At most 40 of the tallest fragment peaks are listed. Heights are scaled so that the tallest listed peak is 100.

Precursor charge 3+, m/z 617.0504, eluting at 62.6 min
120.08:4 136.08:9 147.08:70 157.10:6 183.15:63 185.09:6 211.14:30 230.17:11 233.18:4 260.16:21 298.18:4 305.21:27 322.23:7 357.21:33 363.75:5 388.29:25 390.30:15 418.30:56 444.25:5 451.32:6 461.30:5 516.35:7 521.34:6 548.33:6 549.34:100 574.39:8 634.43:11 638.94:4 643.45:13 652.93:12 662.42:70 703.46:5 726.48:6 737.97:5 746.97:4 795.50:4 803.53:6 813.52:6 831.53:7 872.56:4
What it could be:
#1 (tmtpro)-IMIPLK(tmtpro)TSPLQ (confidence 99%)
Mods: a TMTpro tag on the N-terminus and a TMTpro tag on K6
Elemental formula: C73[13C]14H151N15[15N]4O21S
Error: -5.9 ppm
Protein match: Protein NipSnap homolog 2 (NIPSNAP2, O75323)
Protein positions: 276-286
Organism: Homo sapiens
Observed mass: 1848.129 Da
Order not shown by the fragments: P4-L5
Annotation:
147.08 y1
260.16 y2
357.21 y3
444.25 y4
418.30 b1
549.34 b2
662.42 b3
872.56 b5
652.93 b6(2+)
703.46 b7(2+)
746.97 b8(2+)
795.50 b9(2+)
737.97 b8-H2O(2+)
390.30 a1
521.34 a2
634.43 a3
157.10 int SP-CO
183.15 int IP-CO
185.09 int SP
211.14 int IP
298.18 int SPL
643.45 int PLK(tmtpro)
831.53 int PLK(tmtpro)TS
305.21 intact tag

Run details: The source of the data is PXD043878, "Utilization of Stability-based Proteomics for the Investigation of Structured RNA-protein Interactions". The biological source of the sample is Homo sapiens. Conditions of this sample: strain: LNCaP; material: nuclear lysate. The proteins had been digested by trypsin. These are HCD spectra acquired on Orbitrap Exploris 480.